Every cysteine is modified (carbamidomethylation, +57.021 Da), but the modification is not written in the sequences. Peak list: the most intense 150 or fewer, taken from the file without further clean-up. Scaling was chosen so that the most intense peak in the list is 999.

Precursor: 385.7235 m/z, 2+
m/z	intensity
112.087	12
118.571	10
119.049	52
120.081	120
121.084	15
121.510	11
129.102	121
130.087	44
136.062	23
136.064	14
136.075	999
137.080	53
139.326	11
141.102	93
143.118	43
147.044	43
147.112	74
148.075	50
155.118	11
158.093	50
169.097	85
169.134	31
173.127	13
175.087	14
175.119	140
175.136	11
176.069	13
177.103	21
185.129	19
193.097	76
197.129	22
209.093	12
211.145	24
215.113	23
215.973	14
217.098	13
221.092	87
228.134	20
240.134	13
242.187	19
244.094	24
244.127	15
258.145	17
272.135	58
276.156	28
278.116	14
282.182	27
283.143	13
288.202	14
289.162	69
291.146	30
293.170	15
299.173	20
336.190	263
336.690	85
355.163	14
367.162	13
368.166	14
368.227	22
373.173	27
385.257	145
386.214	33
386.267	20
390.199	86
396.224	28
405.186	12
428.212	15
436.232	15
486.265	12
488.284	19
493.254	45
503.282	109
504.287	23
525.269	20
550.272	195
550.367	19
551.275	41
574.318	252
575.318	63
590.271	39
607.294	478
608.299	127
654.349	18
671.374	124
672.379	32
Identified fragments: 129.102 (y1-H2O); 130.087 (y1-NH3); 147.112 (y1); 169.134 (a2); 197.129 (b2); 258.145 (y2-H2O); 276.156 (y2); 282.182 (int PAL); 299.173 (int ALN); 336.190 (y6 2+); 336.690 (y6 2+ M+1); 373.173 (y3-NH3); 390.199 (y3); 396.224 (int PALN); 428.212 (int ALNE); 503.282 (y4); 504.287 (y4 M+1); 525.269 (int PALNE); 574.318 (y5); 575.318 (y5 M+1); 654.349 (y6-NH3); 671.374 (y6); 672.379 (y6 M+1)
Best candidate: VPALNEK (0.99)
Bonds covered: 6 of 6
Termini: one end was not made by the enzyme

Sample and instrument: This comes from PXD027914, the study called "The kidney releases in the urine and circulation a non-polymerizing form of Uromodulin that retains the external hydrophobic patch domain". The sample was prepared from Homo sapiens. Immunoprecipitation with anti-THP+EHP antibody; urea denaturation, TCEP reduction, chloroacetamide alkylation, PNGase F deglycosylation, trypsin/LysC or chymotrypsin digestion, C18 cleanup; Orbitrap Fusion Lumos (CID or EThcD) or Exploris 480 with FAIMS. Recorded for this sample: material: urine; method: Orbitrap Exploris 480, FAIMS 3 compensation voltages, 180 min gradient. enzyme=trypsin. Tandem mass spectra were obtained by HCD.